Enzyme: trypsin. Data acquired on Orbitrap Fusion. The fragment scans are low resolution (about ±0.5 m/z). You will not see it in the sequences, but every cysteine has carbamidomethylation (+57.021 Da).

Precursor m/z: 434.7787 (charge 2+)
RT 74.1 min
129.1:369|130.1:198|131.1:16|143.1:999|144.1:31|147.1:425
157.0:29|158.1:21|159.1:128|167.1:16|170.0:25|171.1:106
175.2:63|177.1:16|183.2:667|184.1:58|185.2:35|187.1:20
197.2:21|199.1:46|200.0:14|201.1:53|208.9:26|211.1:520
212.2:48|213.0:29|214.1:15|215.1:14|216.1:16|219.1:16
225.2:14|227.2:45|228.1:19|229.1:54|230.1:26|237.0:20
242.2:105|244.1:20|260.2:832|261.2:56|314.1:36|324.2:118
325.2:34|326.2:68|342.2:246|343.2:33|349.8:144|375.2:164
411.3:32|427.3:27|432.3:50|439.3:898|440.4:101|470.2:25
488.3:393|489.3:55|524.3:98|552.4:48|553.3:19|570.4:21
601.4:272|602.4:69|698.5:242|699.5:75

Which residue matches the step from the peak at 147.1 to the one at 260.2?
The spacing of 113.1 matches leucine or isoleucine (L/I), whose residue mass is 113.1.

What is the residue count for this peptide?
Its length is 8 residues.

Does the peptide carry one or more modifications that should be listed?
No, none to report.

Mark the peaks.
129.1 (y1-H2O); 143.1 (a2); 147.1 (y1); 171.1 (b2); 242.2 (y2-H2O); 260.2 (y2); 349.8 (y6++); 375.2 (y3); 470.2 (y4-H2O); 488.3 (y4); 489.3 (y4 M+1); 601.4 (y5); 602.4 (y5 M+1); 698.5 (y6); 699.5 (y6 M+1)

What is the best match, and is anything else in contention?
GLPLLDIK
Certainty: 99%
Could also be: none in contention

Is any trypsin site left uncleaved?
It has none.

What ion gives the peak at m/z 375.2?
At m/z 375.2: y3, corresponding to the last 3 residues (DIK), charge 1+.

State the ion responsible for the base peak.
The peak at m/z 143.1 comes from a2, that is, the first 2 residues (GL), charge 1+, minus CO.